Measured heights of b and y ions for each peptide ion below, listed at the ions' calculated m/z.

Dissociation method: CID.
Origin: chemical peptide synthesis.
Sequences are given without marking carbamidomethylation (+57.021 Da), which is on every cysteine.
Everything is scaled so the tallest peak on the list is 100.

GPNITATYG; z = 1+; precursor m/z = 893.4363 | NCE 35
382.208 5 b4
483.256 11 b5
512.235 5 y5
554.293 26 b6
625.319 2 y6
655.341 36 b7
739.362 2 y7
818.404 100 b8

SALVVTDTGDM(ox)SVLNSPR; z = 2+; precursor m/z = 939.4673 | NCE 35
272.172 13 y2
359.204 33 y3
371.229 12 b4
470.297 15 b5
473.247 31 y4
517.750 6 y9(2+)
546.261 4 y10(2+)
571.345 13 b6
586.331 100 y5
596.785 5 y11(2+)
685.399 10 y6
686.372 17 b7
704.822 12 y13(2+)
754.357 12 y14(2+)
772.431 32 y7
787.420 28 b8
844.441 9 b9
860.433 10 y16(2+)
895.951 12 y17(2+)
919.467 12 y8
959.468 9 b10
1034.494 13 y9
1091.515 53 y10
1106.503 23 b11
1192.563 50 y11
1193.535 12 b12
1292.604 54 b13
1307.590 44 y12
1405.688 41 b14
1408.637 81 y13
1507.706 27 y14
1519.731 74 b15
1606.774 35 y15
1703.816 8 b17

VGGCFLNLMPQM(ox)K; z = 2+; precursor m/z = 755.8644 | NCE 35
294.148 4 y2
374.149 2 b4
422.207 2 y3
439.217 1 y7(2+)
519.260 100 y4
521.218 3 b5
569.293 2 y9(2+)
634.302 8 b6
649.309 4 y10(2+)
650.300 31 y5
677.819 4 y11(2+)
706.330 2 y12(2+)
748.345 1 b7
763.384 4 y6
861.429 10 b8
877.427 24 y7
990.511 15 y8
992.469 45 b9
1137.579 7 y9
1217.581 2 b11
1364.616 2 b12